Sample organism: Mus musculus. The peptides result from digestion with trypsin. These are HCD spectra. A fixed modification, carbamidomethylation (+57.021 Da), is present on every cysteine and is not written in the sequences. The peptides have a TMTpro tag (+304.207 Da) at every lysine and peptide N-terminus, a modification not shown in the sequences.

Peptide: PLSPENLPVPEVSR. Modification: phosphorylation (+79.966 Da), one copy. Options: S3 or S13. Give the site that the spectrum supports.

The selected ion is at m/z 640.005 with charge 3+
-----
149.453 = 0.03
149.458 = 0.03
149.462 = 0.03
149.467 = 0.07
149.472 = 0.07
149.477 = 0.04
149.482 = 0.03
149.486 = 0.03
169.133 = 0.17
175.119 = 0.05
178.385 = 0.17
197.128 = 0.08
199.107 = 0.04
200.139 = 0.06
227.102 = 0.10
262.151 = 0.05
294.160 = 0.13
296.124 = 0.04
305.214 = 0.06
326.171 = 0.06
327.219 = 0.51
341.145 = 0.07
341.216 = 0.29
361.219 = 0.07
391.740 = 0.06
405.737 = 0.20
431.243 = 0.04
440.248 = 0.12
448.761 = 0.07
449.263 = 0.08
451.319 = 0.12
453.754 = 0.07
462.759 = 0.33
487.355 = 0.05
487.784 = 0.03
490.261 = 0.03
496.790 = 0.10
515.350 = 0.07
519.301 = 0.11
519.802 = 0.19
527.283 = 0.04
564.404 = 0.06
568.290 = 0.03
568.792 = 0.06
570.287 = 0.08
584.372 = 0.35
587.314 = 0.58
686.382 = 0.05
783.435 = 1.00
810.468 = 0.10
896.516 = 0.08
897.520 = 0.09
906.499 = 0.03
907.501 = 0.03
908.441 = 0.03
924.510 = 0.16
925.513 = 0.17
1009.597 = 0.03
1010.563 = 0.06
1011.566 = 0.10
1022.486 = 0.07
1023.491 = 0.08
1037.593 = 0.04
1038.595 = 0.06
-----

The evidence from y5^2 at 294.160, y5 at 587.314 and y7 at 783.435 fits S3 and not S13. The site is S3, and the peptide is written PLS[Phospho]PENLPVPEVSR.

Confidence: 99%
Assigned peaks:
175.119: y1
262.151: y2
361.219: y3
490.261: y4
587.314: y5
294.160: y5^2
686.382: y6
783.435: y7
896.516: y8
448.761: y8^2
1010.563: y9
515.350: b2
908.441: b5
1022.486: b6
440.248: y8-NH3^2
584.372: b3-H3PO4
810.468: b5-H3PO4
924.510: b6-H3PO4
1037.593: b7-H3PO4
487.355: a2
169.133: internal-PV-CO
197.128: internal-PV
199.107: internal-PE-CO
227.102: internal-PE
326.171: internal-VPE
341.145: internal-PEN
305.214: intact tag
897.520: y8 isotope
925.513: b6-H3PO4 isotope
1023.491: b6 isotope